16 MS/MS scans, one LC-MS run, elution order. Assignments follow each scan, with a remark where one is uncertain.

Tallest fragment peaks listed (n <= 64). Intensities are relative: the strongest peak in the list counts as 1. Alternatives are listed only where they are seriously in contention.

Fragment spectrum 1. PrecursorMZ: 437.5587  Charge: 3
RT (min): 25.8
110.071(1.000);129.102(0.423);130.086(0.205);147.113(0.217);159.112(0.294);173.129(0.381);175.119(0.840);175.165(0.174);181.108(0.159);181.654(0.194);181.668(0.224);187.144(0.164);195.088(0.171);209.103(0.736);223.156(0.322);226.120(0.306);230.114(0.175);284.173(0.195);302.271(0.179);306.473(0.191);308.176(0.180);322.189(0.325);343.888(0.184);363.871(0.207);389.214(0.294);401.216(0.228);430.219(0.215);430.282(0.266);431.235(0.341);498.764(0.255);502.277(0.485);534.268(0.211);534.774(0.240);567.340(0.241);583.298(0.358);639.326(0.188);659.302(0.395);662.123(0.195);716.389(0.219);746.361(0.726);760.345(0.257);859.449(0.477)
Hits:
#1 GSVAHIYGHGNAK [99%]
From protein: Uncharacterized protein Rv0493c (Rv0493c, P9WKU7) | Precursor neutral mass: 1309.654 Da
Annotated peaks:
| m/z | ion |
|---|---|
| 110.071 | immonium H |
| 129.102 | y1-H2O |
| 130.086 | y1-NH3 |
| 147.113 | y1 |
| 226.120 | b3-H2O |
| 322.189 | internal-AHI |
| 389.214 | y4 |
| 430.219 | y8²⁺ |
| 498.764 | y9²⁺ |
| 534.268 | y10²⁺ |
| 534.774 | y10²⁺+i |
| 583.298 | y6 |
| 746.361 | y7 |
| 859.449 | y8 |

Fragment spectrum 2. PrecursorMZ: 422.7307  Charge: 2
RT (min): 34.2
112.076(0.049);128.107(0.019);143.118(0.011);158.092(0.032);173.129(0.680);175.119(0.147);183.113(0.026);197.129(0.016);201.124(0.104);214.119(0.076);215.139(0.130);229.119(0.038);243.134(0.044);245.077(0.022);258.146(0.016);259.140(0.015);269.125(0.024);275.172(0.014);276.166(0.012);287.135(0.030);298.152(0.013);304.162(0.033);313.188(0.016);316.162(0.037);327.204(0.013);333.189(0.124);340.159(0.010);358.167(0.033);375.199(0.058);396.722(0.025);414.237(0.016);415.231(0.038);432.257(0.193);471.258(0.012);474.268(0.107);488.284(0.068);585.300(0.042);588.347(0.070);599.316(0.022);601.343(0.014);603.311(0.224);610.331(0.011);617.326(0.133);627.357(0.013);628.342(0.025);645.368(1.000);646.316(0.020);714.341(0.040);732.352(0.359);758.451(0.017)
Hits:
#1 LQDALER [90%]
From protein: histidine kinase (Rv2998A, Q6MX20) | Precursor neutral mass: 843.447 Da
Annotated peaks:
| m/z | ion |
|---|---|
| 158.092 | y1-NH3 |
| 175.119 | y1 |
| 287.135 | y2-NH3 |
| 304.162 | y2 |
| 471.258 | y4-NH3 |
| 488.284 | y4 |
| 585.300 | y5-H2O |
| 603.311 | y5 |
| 714.341 | y6-NH3 |

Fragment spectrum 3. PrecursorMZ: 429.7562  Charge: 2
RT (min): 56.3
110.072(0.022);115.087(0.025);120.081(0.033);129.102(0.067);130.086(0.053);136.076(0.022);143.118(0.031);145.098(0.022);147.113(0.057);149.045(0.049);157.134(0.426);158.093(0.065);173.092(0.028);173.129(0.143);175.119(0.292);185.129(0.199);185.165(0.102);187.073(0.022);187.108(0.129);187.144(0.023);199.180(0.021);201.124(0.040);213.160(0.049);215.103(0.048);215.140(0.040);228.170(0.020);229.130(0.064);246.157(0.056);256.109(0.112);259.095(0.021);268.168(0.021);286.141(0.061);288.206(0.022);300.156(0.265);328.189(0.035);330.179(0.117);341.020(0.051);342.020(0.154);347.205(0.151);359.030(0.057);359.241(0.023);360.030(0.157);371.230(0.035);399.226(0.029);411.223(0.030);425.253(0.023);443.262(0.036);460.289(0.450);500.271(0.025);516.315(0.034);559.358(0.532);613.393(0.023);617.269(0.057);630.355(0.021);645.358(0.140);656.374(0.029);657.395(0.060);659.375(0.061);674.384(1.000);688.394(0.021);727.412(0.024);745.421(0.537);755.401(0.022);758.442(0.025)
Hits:
#1 LADVLTAR [99%]
From protein: DNA translocase FtsK (ftsK, P9WNA3) | Precursor neutral mass: 857.498 Da
Annotated peaks:
| m/z | ion |
|---|---|
| 145.098 | internal-TA-CO |
| 157.134 | a2 |
| 158.093 | y1-NH3 |
| 173.092 | internal-TA |
| 175.119 | y1 |
| 185.129 | b2 |
| 185.165 | internal-VL-CO |
| 187.073 | internal-AD |
| 187.108 | internal-DV-CO |
| 187.144 | internal-LT-CO |
| 213.160 | internal-VL |
| 215.103 | internal-DV |
| 215.140 | internal-LT |
| 229.130 | y2-NH3 |
| 246.157 | y2 |
| 286.141 | internal-ADV |
| 300.156 | b3 |
| 328.189 | internal-DVL |
| 330.179 | y3-NH3 |
| 347.205 | y3 |
| 371.230 | a4 |
| 399.226 | b4 |
| 443.262 | y4-NH3 |
| 460.289 | y4 |
| 559.358 | y5 |
| 656.374 | y6-H2O |
| 674.384 | y6 |
| 727.412 | y7-H2O |
| 745.421 | y7 |

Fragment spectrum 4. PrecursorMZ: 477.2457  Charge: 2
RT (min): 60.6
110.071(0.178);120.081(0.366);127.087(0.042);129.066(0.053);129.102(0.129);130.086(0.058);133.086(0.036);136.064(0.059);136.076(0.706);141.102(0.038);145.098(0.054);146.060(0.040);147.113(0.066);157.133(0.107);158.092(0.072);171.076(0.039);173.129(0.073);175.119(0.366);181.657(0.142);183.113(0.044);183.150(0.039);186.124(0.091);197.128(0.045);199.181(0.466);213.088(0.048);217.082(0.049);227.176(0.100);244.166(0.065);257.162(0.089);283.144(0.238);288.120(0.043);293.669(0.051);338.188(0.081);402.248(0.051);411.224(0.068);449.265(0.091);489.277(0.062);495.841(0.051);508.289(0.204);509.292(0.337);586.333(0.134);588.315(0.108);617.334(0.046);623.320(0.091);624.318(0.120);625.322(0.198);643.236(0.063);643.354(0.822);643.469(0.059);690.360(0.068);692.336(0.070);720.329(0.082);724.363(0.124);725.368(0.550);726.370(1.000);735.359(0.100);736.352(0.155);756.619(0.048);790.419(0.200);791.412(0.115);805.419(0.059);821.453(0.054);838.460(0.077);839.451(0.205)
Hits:
#1 YFGPNLSR [99%]
From protein: Possible oxidoreductase (Rv0063, O53608) | Precursor neutral mass: 952.477 Da
Annotated peaks:
| m/z | ion |
|---|---|
| 120.081 | immonium F |
| 136.076 | immonium Y |
| 158.092 | y1-NH3 |
| 175.119 | y1 |
| 283.144 | a2 |
| 293.669 | y5²⁺ |
| 489.277 | y4 |
| 586.333 | y5 |
| 643.354 | y6 |
| 692.336 | b6 |
| 790.419 | y7 |

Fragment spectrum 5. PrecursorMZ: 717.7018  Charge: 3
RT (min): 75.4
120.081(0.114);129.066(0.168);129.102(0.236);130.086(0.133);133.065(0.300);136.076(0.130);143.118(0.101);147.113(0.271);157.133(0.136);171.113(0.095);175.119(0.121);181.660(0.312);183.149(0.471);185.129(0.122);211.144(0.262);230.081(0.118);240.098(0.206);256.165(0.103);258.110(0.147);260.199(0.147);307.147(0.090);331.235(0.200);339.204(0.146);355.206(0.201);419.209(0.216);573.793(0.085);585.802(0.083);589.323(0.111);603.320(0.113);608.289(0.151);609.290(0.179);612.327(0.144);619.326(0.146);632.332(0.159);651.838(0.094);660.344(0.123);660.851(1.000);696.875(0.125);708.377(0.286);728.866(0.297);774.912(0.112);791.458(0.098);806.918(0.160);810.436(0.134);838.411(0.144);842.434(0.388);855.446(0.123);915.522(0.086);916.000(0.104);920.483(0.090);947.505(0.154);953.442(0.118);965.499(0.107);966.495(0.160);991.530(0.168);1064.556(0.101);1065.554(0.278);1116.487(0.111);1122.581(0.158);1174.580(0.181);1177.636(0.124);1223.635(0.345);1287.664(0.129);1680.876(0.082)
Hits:
#1 EQPLAGVSGASVAEHVTVPM[Oxidation]R [90%]
From protein: UDP-N-acetylmuramate--L-alanine ligase (murC, P9WJL7) | Precursor neutral mass: 2150.084 Da
Annotated peaks:
| m/z | ion |
|---|---|
| 175.119 | y1 |
| 240.098 | b2-H2O |
| 258.110 | b2 |
| 339.204 | internal-QPL |
| 419.209 | y3 |
| 619.326 | y5 |
| 728.866 | y14²⁺ |
| 774.912 | y16-CH4SO²⁺ |
| 791.458 | y7-CH4SO |
| 806.918 | y16²⁺ |
| 810.436 | y17-CH4SO²⁺ |
| 842.434 | y17²⁺ |
| 855.446 | y7 |
| 947.505 | y19²⁺ |
| 966.495 | y8-H2O |
| 991.530 | y9-CH4SO |
| 1177.636 | y11-CH4SO |
| 1223.635 | y11-H2O |

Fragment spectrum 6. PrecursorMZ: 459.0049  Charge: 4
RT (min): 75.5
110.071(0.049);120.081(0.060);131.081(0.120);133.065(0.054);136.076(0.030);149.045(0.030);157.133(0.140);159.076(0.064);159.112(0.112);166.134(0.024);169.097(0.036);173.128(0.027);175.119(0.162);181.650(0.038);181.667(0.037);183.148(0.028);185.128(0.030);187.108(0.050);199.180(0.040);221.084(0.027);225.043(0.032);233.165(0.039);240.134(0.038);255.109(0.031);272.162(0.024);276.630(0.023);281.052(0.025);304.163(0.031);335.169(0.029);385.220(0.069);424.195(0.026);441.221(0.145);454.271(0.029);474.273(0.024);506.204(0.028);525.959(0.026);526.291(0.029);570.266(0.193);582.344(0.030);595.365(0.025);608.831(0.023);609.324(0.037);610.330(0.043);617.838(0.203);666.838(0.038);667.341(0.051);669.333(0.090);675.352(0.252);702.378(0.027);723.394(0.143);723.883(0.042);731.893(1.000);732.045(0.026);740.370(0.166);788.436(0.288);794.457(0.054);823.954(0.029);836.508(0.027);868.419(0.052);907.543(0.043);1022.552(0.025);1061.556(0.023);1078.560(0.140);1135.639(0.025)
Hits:
#1 VSAILDRPLQAVEHER [99%]
From protein: Uncharacterized glycosyl hydrolase Rv3401 (Rv3401, P9WN13) | Precursor neutral mass: 1831.990 Da
Annotated peaks:
| m/z | ion |
|---|---|
| 110.071 | immonium H |
| 131.081 | internal-SA-CO |
| 157.133 | internal-AI-CO |
| 159.076 | internal-SA |
| 159.112 | a2 |
| 169.097 | b2-H2O |
| 175.119 | y1 |
| 185.128 | internal-AI |
| 187.108 | b2 |
| 240.134 | b3-H2O |
| 272.162 | internal-SAI |
| 276.630 | y4-H2O²⁺ |
| 304.163 | y2 |
| 335.169 | y5²⁺ |
| 385.220 | internal-LDR |
| 424.195 | y3-NH3 |
| 441.221 | y3 |
| 525.959 | y13³⁺ |
| 526.291 | y13³⁺+i |
| 570.266 | y4 |
| 608.831 | y10-H2O²⁺ |
| 609.324 | y10-NH3²⁺ |
| 617.838 | y10²⁺ |
| 666.838 | y11-NH3²⁺ |
| 667.341 | y11-NH3²⁺+i |
| 669.333 | y5 |
| 675.352 | y11²⁺ |
| 731.893 | y12²⁺ |
| 740.370 | y6 |
| 788.436 | y13²⁺ |
| 823.954 | y14²⁺ |
| 1078.560 | y9 |

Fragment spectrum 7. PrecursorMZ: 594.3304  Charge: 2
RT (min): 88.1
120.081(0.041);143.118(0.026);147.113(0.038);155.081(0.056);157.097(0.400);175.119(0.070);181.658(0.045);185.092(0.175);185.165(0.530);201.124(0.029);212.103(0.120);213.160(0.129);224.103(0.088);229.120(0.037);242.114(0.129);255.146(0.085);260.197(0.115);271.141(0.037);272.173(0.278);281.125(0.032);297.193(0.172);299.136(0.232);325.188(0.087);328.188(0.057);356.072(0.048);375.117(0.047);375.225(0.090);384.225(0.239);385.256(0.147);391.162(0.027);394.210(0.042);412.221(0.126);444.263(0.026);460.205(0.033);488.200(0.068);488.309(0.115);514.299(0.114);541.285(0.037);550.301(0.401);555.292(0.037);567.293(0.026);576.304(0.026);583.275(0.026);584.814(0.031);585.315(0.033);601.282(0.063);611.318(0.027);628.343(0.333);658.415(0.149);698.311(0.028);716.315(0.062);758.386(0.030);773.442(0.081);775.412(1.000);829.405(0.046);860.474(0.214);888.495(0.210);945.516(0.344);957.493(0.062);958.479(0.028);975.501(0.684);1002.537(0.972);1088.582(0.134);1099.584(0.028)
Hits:
#1 VLDSDGILDLK [99%]
From protein: Probable soluble pyridine nucleotide transhydrogenase (sthA, P9WHH5) | Precursor neutral mass: 1186.646 Da
Annotated peaks:
| m/z | ion |
|---|---|
| 147.113 | y1 |
| 185.165 | a2 |
| 213.160 | b2 |
| 260.197 | y2 |
| 328.188 | b3 |
| 375.117 | internal-DSDG |
| 375.225 | y3 |
| 488.309 | y4 |
| 658.415 | y6 |
| 773.442 | y7 |
| 860.474 | y8 |
| 957.493 | y9-H2O |
| 958.479 | y9-NH3 |
| 975.501 | y9 |
| 1088.582 | y10 |
Looks chimeric with: SPGGIFNELPR (2+), giving y1 175.119, b2 185.092, b3 242.114, y2 272.173, b4 299.136, y3 385.256, b5 412.221, y4 514.299, y5 628.343, y6 775.412, y7 888.495, y8 945.516, y9 1002.537, y10 1099.584

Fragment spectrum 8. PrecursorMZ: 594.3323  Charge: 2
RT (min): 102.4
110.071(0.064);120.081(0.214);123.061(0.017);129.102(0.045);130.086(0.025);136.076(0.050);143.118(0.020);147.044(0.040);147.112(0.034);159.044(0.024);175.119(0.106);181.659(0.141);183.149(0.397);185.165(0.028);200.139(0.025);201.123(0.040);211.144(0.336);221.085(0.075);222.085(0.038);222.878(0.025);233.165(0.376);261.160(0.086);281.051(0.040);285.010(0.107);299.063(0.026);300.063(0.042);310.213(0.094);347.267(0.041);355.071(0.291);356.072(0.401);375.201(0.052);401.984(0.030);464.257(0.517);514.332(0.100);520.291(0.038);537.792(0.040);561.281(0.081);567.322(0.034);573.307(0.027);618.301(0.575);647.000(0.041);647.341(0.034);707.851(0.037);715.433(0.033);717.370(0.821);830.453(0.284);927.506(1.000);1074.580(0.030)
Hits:
#1 IFPLVGWAER [99%]
From protein: KsdD-like steroid dehydrogenase Rv0785 (Rv0785, P71838) | Precursor neutral mass: 1186.650 Da
Annotated peaks:
| m/z | ion |
|---|---|
| 120.081 | immonium F |
| 175.119 | y1 |
| 183.149 | internal-PL-CO |
| 211.144 | internal-PL |
| 233.165 | a2 |
| 261.160 | b2 |
| 310.213 | internal-PLV |
| 375.201 | y3 |
| 464.257 | y8²⁺ |
| 537.792 | y9²⁺ |
| 561.281 | y4 |
| 618.301 | y5 |
| 717.370 | y6 |
| 830.453 | y7 |
| 927.506 | y8 |
| 1074.580 | y9 |

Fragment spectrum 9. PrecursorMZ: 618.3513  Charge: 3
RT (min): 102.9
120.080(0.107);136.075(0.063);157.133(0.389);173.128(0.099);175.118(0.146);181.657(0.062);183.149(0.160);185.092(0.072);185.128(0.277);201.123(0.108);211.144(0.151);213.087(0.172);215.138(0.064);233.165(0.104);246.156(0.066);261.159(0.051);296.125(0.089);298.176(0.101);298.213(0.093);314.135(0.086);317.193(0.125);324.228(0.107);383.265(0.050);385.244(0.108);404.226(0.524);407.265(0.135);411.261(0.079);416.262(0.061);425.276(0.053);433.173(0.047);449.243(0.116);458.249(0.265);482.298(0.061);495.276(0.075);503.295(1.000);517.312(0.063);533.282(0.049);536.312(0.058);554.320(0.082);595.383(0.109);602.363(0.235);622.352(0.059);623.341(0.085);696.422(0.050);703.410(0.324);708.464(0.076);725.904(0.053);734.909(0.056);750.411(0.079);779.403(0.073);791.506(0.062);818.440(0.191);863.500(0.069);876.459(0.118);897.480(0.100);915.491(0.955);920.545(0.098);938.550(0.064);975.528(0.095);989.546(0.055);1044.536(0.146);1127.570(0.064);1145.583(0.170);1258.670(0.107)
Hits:
#1 ALLSPLLTEPDTVVSAAR [99%]
From protein: Possible transcriptional regulatory protein (Rv0744c, O53807) | Precursor neutral mass: 1852.032 Da
Annotated peaks:
| m/z | ion |
|---|---|
| 157.133 | a2 |
| 173.128 | internal-LS-CO |
| 175.118 | y1 |
| 183.149 | internal-PL-CO |
| 185.092 | internal-SP |
| 185.128 | b2 |
| 201.123 | internal-LS |
| 211.144 | internal-PL |
| 213.087 | internal-PD |
| 215.138 | internal-LT |
| 246.156 | y2 |
| 296.125 | internal-PDT-H2O |
| 298.176 | internal-LSP |
| 298.213 | b3 |
| 314.135 | internal-PDT |
| 317.193 | y3 |
| 324.228 | internal-PLL |
| 385.244 | b4 |
| 404.226 | y4 |
| 411.261 | internal-LLSP |
| 425.276 | internal-PLLT |
| 449.243 | y9-H2O²⁺ |
| 458.249 | y9²⁺ |
| 482.298 | b5 |
| 503.295 | y5 |
| 554.320 | internal-PLLTE |
| 595.383 | b6 |
| 602.363 | y6 |
| 703.410 | y7 |
| 708.464 | b7 |
| 725.904 | y14-H2O²⁺ |
| 734.909 | y14²⁺ |
| 791.506 | b8-H2O |
| 818.440 | y8 |
| 897.480 | y9-H2O |
| 915.491 | y9 |
| 920.545 | b9-H2O |
| 938.550 | b9 |
| 1044.536 | y10 |
| 1127.570 | y11-H2O |
| 1145.583 | y11 |
| 1258.670 | y12 |

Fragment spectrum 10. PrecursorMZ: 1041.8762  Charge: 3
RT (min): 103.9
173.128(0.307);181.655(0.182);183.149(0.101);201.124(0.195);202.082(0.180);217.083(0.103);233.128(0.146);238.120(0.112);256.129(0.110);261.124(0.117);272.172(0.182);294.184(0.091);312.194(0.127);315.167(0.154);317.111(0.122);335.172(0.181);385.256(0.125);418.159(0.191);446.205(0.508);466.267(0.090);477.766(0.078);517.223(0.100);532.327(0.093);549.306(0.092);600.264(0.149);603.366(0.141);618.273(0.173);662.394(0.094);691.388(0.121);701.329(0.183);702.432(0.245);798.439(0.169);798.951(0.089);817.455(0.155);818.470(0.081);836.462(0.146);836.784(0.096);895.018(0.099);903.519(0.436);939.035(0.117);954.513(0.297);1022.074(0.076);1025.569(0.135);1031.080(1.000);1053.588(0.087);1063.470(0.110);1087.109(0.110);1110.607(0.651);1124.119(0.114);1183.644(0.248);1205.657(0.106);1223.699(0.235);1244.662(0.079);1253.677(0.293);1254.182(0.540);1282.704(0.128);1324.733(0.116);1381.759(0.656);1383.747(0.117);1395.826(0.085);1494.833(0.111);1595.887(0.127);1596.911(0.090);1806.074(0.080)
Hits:
#1 TVNSDTPYGQPSAPITIGTIGVHDVAFLPR [99%]
From protein: S-methyl-5'-thioadenosine phosphorylase (mtnP, O06401) | Precursor neutral mass: 3122.607 Da
Annotated peaks:
| m/z | ion |
|---|---|
| 173.128 | a2 |
| 201.124 | b2 |
| 202.082 | internal-NS |
| 217.083 | internal-DT |
| 233.128 | internal-PY-CO |
| 238.120 | internal-PSA-H2O |
| 256.129 | internal-PSA |
| 261.124 | internal-PY |
| 272.172 | y2 |
| 294.184 | internal-PIT-H2O |
| 312.194 | internal-PIT |
| 315.167 | b3 |
| 317.111 | internal-NSD |
| 385.256 | y3 |
| 418.159 | internal-NSDT |
| 446.205 | internal-PYGQ |
| 466.267 | internal-PSAPI |
| 477.766 | y8²⁺ |
| 517.223 | b5 |
| 532.327 | y4 |
| 600.264 | b6-H2O |
| 603.366 | y5 |
| 618.273 | b6 |
| 691.388 | y13²⁺ |
| 702.432 | y6 |
| 798.439 | y15²⁺ |
| 817.455 | y7 |
| 895.018 | y17-NH3²⁺ |
| 903.519 | y17²⁺ |
| 939.035 | y18²⁺ |
| 954.513 | y8 |
| 1022.074 | y20-H2O²⁺ |
| 1031.080 | y20²⁺ |
| 1053.588 | y9 |
| 1063.470 | b10 |
| 1110.607 | y10 |
| 1223.699 | y11 |
| 1244.662 | y24-H2O²⁺ |
| 1253.677 | y24²⁺ |
| 1254.182 | y24²⁺+i |
| 1324.733 | y12 |
| 1381.759 | y13 |
| 1494.833 | y14 |
| 1595.887 | y15 |

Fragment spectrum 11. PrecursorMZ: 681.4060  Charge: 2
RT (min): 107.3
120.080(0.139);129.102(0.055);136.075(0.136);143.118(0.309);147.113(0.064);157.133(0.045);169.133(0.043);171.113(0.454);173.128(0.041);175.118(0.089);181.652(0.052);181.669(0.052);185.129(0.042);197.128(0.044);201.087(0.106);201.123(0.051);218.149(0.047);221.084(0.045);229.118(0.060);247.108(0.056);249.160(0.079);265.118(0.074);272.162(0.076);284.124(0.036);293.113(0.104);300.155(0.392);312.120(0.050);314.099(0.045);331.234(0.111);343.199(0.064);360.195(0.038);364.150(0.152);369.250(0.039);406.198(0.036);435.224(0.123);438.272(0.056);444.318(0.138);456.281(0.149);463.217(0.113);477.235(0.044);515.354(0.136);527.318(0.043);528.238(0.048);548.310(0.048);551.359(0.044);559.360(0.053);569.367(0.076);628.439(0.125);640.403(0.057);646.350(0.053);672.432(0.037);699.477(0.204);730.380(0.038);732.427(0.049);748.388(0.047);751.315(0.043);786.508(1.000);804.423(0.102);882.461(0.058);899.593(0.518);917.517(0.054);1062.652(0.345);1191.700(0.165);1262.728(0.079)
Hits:
#1 VAEYISALALLAK [99%]
From protein: CRISPR system endoribonuclease Csm6 (csm6, P71635) | Precursor neutral mass: 1360.797 Da
Annotated peaks:
| m/z | ion |
|---|---|
| 129.102 | y1-H2O |
| 136.075 | immonium Y |
| 143.118 | a2 |
| 147.113 | y1 |
| 157.133 | internal-AL-CO |
| 171.113 | b2 |
| 185.129 | internal-AL |
| 201.087 | internal-AE |
| 201.123 | y2-NH3 |
| 218.149 | y2 |
| 265.118 | internal-EY-CO |
| 272.162 | a3 |
| 293.113 | internal-EY |
| 300.155 | b3 |
| 331.234 | y3 |
| 343.199 | internal-SALA |
| 364.150 | internal-AEY |
| 369.250 | internal-ALAL |
| 406.198 | internal-EYI |
| 435.224 | a4 |
| 444.318 | y4 |
| 463.217 | b4 |
| 477.235 | internal-AEYI |
| 515.354 | y5 |
| 628.439 | y6 |
| 699.477 | y7 |
| 786.508 | y8 |
| 899.593 | y9 |
| 1062.652 | y10 |
| 1191.700 | y11 |
| 1262.728 | y12 |

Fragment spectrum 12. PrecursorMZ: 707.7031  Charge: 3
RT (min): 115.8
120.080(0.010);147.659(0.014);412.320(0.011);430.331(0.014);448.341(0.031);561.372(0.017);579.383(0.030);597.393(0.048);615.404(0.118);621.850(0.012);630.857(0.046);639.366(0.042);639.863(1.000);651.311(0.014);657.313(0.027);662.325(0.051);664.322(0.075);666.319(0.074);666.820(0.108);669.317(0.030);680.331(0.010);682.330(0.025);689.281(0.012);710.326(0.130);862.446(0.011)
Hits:
#1 IGAGELTLEDFLEQM[Oxidation]LAVR [60%]
Precursor neutral mass: 2120.087 Da
Annotated peaks:
| m/z | ion |
|---|---|
| 120.080 | immonium F |
| 862.446 | y7 |

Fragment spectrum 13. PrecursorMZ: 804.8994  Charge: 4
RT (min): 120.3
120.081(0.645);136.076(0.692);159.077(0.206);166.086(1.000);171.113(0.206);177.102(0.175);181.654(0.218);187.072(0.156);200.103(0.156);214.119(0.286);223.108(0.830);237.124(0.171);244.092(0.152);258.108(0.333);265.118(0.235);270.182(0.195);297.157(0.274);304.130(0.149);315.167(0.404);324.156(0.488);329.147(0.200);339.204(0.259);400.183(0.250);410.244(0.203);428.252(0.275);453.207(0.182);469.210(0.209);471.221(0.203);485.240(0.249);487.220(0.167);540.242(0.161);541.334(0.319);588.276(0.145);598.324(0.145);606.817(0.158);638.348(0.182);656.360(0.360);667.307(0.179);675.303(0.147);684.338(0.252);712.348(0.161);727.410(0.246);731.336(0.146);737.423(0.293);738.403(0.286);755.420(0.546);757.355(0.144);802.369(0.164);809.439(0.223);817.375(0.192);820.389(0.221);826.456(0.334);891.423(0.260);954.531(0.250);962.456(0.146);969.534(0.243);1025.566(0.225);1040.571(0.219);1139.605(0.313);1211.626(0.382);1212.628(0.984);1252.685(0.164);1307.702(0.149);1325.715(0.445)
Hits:
#1 VNTLLDVAQANLGEAAGTYVAADAAAASTYTGF [99%]
From protein: ESAT-6-like protein EsxG (esxG, O53692) | Precursor neutral mass: 3215.568 Da
Annotated peaks:
| m/z | ion |
|---|---|
| 120.081 | immonium F |
| 136.076 | immonium Y |
| 159.077 | internal-GT |
| 166.086 | y1 |
| 171.113 | internal-VA |
| 187.072 | internal-GE |
| 200.103 | internal-AQ |
| 214.119 | b2 |
| 223.108 | y2 |
| 237.124 | internal-TY-CO |
| 258.108 | internal-GEA |
| 265.118 | internal-TY |
| 297.157 | b3-H2O |
| 315.167 | b3 |
| 324.156 | y3 |
| 329.147 | internal-GEAA |
| 410.244 | b4-H2O |
| 428.252 | b4 |
| 469.210 | y4-H2O |
| 487.220 | y4 |
| 541.334 | b5 |
| 588.276 | y5 |
| 638.348 | b6-H2O |
| 656.360 | b6 |
| 675.303 | y6 |
| 737.423 | b7-H2O |
| 738.403 | b7-NH3 |
| 755.420 | b7 |
| 809.439 | b8-NH3 |
| 817.375 | y8 |
| 826.456 | b8 |
| 954.531 | b9 |
| 1025.566 | b10 |
| 1139.605 | b11 |
| 1252.685 | b12 |

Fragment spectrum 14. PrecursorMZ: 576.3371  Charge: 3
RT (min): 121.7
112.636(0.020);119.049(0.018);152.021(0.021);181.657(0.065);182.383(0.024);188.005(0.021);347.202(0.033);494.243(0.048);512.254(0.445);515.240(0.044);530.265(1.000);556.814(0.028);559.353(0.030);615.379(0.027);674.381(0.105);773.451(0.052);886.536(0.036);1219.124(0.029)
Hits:
#1 STLTLVPEIVDLVTAR [90%]
From protein: Nitronate monooxygenase (Rv0021c, P71591) | Precursor neutral mass: 1725.989 Da
Annotated peaks:
| m/z | ion |
|---|---|
| 347.202 | y3 |
| 556.814 | y10²⁺ |
| 559.353 | y5 |
| 615.379 | b6 |
| 674.381 | y6 |
| 773.451 | y7 |
| 886.536 | y8 |

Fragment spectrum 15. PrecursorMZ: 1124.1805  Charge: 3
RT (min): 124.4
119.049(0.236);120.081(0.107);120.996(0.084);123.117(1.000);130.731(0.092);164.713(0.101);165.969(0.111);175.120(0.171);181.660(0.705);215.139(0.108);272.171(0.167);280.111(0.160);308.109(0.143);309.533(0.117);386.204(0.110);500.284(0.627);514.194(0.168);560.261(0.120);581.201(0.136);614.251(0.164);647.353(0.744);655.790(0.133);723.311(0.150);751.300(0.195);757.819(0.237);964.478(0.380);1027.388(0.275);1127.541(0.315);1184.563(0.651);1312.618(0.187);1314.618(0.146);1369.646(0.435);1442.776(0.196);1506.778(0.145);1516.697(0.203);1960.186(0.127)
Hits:
#1 C[Carbamidomethyl]FASDVAM[Oxidation]EVTTDAVQLFGGAGYTTDFPVER [90%]
From protein: Probable acyl-CoA dehydrogenase FadE25 (fadE25, P9WQG1) | Precursor neutral mass: 3369.520 Da
Annotated peaks:
| m/z | ion |
|---|---|
| 120.081 | immonium F |
| 175.120 | y1 |
| 280.111 | a2 |
| 308.109 | b2 |
| 386.204 | y3-NH3 |
| 500.284 | y4 |
| 581.201 | b5 |
| 647.353 | y5 |
| 723.311 | a7 |
| 751.300 | b7 |
| 964.478 | y8 |
| 1027.388 | b9 |
| 1127.541 | y9 |
| 1184.563 | y10 |
| 1312.618 | y12 |
| 1369.646 | y13 |
| 1516.697 | y14 |

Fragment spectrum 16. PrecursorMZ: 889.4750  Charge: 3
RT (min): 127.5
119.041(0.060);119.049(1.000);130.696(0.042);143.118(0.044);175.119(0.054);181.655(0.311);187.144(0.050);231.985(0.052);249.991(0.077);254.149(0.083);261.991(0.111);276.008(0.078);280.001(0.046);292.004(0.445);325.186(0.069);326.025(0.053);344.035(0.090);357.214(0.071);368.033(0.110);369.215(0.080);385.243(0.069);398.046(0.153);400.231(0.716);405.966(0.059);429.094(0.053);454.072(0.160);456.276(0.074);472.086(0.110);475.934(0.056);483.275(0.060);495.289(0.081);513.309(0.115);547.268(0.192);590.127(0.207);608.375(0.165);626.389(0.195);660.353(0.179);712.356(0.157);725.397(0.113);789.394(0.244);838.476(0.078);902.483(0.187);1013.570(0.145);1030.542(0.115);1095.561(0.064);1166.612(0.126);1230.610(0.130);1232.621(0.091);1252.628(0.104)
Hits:
#1 VATLAGLPATVIDDVAEQLELM[Oxidation]PGAR [90%]
From protein: Phosphoserine phosphatase SerB2 (serB2, O53289) | Precursor neutral mass: 2665.403 Da
Annotated peaks:
| m/z | ion |
|---|---|
| 143.118 | a2 |
| 175.119 | y1 |
| 254.149 | b3-H2O |
| 357.214 | internal-ATLA |
| 369.215 | internal-PATV |
| 385.243 | b4 |
| 400.231 | y4 |
| 456.276 | b5 |
| 495.289 | b6-H2O |
| 513.309 | b6 |
| 547.268 | y5 |
| 608.375 | b7-H2O |
| 626.389 | b7 |
| 660.353 | y6 |
| 725.397 | y7-CH4SO |
| 789.394 | y7 |
| 838.476 | y8-CH4SO |
| 902.483 | y8 |
| 1030.542 | y9 |
| 1166.612 | y11-CH4SO |
| 1230.610 | y11 |

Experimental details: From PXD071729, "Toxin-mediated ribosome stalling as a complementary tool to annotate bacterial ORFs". Biological source: Mycobacterium tuberculosis H37Rv. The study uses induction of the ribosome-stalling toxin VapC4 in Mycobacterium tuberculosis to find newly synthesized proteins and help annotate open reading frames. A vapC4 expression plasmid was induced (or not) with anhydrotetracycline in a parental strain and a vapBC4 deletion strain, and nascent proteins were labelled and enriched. Proteins were proteolysed with trypsin. What were the spectra measured on? Orbitrap Eclipse.